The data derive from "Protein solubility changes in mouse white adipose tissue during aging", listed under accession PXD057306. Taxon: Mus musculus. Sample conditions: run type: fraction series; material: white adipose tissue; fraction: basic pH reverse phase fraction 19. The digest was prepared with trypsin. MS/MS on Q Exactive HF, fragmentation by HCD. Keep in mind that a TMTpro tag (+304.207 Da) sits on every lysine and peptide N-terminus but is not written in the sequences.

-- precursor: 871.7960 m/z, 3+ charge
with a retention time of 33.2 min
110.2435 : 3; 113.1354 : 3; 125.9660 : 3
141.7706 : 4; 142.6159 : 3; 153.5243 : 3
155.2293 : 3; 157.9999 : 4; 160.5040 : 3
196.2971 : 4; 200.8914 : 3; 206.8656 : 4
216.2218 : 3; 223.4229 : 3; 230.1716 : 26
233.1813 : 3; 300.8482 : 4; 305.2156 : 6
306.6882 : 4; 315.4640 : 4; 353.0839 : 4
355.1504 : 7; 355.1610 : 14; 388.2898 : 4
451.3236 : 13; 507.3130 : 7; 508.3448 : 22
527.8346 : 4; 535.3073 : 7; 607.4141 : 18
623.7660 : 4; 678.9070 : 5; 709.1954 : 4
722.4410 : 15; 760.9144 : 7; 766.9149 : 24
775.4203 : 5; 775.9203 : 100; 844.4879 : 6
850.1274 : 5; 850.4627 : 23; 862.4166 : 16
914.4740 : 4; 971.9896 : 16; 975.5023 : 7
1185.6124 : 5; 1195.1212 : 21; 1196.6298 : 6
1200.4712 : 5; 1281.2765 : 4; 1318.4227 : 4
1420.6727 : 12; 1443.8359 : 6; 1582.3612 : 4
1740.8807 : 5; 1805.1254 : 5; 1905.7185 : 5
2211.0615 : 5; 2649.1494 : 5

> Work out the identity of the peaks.
m/z 451.3236: y1 +K
m/z 508.3448: y2 +G
m/z 607.4141: y3 +V
m/z 722.4410: y4 +D
m/z 678.9070: y7++ +SKD
m/z 1443.8359: y8 +S
m/z 844.4879: y10++ +LM
m/z 535.3073: b2 +TE
m/z 862.4166: b5-CH4SO
m/z 975.5023: b6-CH4SO
m/z 507.3130: a2
m/z 850.4627: p-CH4SO+++
m/z 305.2156: cleaved tag

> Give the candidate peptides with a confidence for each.
#1 TEM(+15.99)EDLMSSKDDVGK (fairly confident, 95%)

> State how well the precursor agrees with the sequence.
Using the theoretical m/z of 871.7904, one obtains an error of +6.4 ppm.